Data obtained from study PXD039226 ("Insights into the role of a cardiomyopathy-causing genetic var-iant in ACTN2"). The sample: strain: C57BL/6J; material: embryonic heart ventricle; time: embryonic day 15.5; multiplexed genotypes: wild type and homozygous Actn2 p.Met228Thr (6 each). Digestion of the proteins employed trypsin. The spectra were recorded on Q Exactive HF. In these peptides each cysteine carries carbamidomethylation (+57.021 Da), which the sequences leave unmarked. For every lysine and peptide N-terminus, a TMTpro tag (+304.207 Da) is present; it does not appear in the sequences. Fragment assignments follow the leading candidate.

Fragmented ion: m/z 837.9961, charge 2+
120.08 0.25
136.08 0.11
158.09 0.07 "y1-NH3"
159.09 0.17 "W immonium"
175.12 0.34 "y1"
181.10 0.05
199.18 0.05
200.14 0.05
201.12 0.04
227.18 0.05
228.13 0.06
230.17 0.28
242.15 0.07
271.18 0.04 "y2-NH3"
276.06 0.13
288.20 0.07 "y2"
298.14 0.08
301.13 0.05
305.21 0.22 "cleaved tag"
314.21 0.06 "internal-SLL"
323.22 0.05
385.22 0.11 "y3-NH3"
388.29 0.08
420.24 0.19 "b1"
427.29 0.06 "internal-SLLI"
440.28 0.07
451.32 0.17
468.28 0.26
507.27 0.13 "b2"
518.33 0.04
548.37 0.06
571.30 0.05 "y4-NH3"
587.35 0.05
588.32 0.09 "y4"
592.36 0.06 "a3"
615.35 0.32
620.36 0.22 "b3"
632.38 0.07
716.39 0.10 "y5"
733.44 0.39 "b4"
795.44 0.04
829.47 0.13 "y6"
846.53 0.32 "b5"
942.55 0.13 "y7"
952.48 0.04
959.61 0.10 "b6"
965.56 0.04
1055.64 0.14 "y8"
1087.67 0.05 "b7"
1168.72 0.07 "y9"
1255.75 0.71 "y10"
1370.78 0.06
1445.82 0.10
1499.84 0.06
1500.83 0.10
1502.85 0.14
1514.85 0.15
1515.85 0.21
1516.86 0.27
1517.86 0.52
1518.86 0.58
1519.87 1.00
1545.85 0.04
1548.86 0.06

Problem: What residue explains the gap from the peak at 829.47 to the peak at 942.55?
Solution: The two peaks differ by 113.08; this matches leucine or isoleucine (L/I), residue mass 113.08.

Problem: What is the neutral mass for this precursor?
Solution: 1673.978 Da, obtained as 2 × (m/z − 1.00728).

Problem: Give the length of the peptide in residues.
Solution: 11 amino acid residues.

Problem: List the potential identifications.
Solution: DSLLIIQWNIR - almost certain

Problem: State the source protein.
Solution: Myosin-7 (Myh7, Q91Z83), residues 809 to 819.

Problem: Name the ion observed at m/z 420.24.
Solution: The signal at m/z 420.24 corresponds to b1, namely the first residue (D), charge 1+.

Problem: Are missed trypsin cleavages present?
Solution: Zero missed sites.

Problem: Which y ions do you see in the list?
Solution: y1, y2, y4, y5, y6, y7, y8, y9 and y10.